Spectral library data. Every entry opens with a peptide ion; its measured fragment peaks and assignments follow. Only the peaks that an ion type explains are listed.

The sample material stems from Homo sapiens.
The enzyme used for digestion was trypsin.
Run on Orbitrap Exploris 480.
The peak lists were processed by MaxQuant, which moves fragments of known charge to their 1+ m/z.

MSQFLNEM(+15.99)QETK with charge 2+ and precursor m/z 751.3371
* 120.08 -> 40 = imm. F
* 129.10 -> 56 = y1-H2O
* 130.09 -> 50 = y1-NH3
* 147.11 -> 46 = y1
* 191.08 -> 42 = a2
* 248.16 -> 32 = y2
* 329.13 -> 87 = b3-H2O
* 347.14 -> 49 = b3
* 652.30 -> 33 = y5
* 831.39 -> 73 = y7-CH4SO
* 895.38 -> 100 = y7
* 944.48 -> 36 = y8-CH4SO
* 1008.47 -> 85 = y8
* 1091.54 -> 54 = y9-CH4SO
* 1155.54 -> 31 = y9
* 1370.62 -> 29 = y11
Probability: 99%

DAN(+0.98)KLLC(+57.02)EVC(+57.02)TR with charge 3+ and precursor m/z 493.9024
* 133.04 -> 48 = imm. C(cam)
* 158.09 -> 5 = y1-NH3
* 159.08 -> 81 = a2
* 175.12 -> 20 = y1
* 187.07 -> 26 = b2
* 244.13 -> 20 = internal-N(+0.98)K
* 259.14 -> 5 = y2-NH3
* 262.09 -> 7 = internal-C(+57.02)T
* 274.12 -> 5 = internal-LC(+57.02)
* 276.17 -> 16 = y2
* 290.08 -> 9 = internal-C(+57.02)E
* 357.21 -> 11 = internal-N(+0.98)KL
* 403.67 -> 4 = y6-H2O²⁺
* 412.67 -> 4 = y6²⁺
* 419.17 -> 11 = y3-NH3
* 430.19 -> 11 = b4
* 436.20 -> 100 = y3
* 470.30 -> 7 = internal-N(+0.98)KLL
* 525.27 -> 14 = b5-H2O
* 535.27 -> 78 = y4
* 543.28 -> 28 = b5
* 646.30 -> 13 = y5-H2O
* 656.36 -> 25 = b6
* 664.31 -> 66 = y5
* 806.33 -> 6 = y6-H2O
* 807.32 -> 5 = y6-NH3
* 816.40 -> 5 = b7
* 824.34 -> 62 = y6
* 919.41 -> 5 = y7-H2O
* 937.42 -> 50 = y7
* 945.44 -> 4 = b8
* 1050.51 -> 28 = y8
* 1178.60 -> 12 = y9
* 1293.62 -> 13 = y10
Probability: 98%